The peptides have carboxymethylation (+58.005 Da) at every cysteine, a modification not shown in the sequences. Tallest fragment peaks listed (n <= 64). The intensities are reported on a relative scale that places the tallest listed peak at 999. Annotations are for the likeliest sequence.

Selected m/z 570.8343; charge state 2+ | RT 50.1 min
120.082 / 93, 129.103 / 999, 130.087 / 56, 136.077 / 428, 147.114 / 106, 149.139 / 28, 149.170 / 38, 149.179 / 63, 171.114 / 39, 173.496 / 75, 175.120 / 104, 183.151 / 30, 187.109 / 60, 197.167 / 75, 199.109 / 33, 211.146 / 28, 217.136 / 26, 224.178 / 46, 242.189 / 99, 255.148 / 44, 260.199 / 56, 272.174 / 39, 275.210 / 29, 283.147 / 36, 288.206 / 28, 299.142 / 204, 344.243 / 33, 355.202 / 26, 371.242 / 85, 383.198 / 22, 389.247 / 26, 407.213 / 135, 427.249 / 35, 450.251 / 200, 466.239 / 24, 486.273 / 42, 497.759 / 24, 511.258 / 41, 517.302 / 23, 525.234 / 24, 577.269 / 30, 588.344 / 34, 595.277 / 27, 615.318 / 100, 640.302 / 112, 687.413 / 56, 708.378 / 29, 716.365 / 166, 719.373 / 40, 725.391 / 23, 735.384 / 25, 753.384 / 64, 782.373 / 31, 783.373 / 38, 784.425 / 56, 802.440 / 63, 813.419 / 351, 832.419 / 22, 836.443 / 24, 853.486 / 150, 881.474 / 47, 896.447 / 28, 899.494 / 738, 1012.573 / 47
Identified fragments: y1 (147.114) | y2 (260.199) | y3 (389.247) | y4 (517.302) | y6 (687.413) | y7 (802.440) | y8 (899.494) | y8 2+ (450.251) | y9 (1012.573) | b2 (242.189) | b8 (881.474) | y1-H2O (129.103) | y1-NH3 (130.087) | y7-H2O (784.425) | b2-H2O (224.178) | a8 (853.486) | internal IPS[+27.9949]G (383.198) | internal PS[+27.9949]GLQ (511.258) | internal PS[+27.9949]GLQE (640.302)
Best hit: KIPS[+27.9949]GLQELK
Certainty: fairly confident, 90%
Theoretical neutral mass: 1139.6550 Da
Error: -0.9 ppm
Matched intensity: 50%
Bond coverage: 8 of 9
Neutral mass: 1139.654 Da
Order taken from the database: G5-L6

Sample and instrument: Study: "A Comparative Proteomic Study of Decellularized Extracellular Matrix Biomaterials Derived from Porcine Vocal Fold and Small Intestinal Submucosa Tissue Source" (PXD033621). The sample material stems from Sus scrofa. Recorded for this sample: material: small intestinal submucosa; treatment: decellularized (commercial). Cleavage enzyme: trypsin. Tandem mass spectra were obtained on Orbitrap Fusion.